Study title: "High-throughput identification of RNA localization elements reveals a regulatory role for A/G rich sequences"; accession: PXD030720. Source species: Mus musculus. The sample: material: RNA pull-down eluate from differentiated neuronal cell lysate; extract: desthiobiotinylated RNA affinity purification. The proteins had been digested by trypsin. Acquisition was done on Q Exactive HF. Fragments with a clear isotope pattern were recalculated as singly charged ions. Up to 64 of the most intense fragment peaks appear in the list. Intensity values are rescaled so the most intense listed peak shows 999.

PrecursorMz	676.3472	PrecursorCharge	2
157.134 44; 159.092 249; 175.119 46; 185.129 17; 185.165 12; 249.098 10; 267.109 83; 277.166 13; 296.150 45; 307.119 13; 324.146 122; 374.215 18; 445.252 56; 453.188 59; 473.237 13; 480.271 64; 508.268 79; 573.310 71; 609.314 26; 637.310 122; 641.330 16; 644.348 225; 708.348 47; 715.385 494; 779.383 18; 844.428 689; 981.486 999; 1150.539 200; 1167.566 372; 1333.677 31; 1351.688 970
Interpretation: ALWHEAAQAQAR - confident
Formula: C59H90N20O17; Calculated monoisotopic mass: 1350.6793 Da; Explained intensity: 98%; Measured neutral mass: 1350.680 Da; Residues the ladder does not order: A1-L2, Q10-A11
Fragment assignments: a_2 at 157.134, imm(W) at 159.092, y_1 at 175.119, b_2 at 185.129, int(HE-H2O) at 249.098, int(HE) at 267.109, int(WH-CO) at 296.150, int(WH) at 324.146, y_3 at 374.215, y_4 at 445.252, int(WHE) at 453.188, a_4 at 480.271, b_4 at 508.268, y_5 at 573.310, a_5 at 609.314, b_5 at 637.310, y_6 at 644.348, b_6 at 708.348, y_7 at 715.385, b_7 at 779.383, y_8 at 844.428, y_9 at 981.486, y_10-NH3 at 1150.539, y_10 at 1167.566, precursor at 1351.688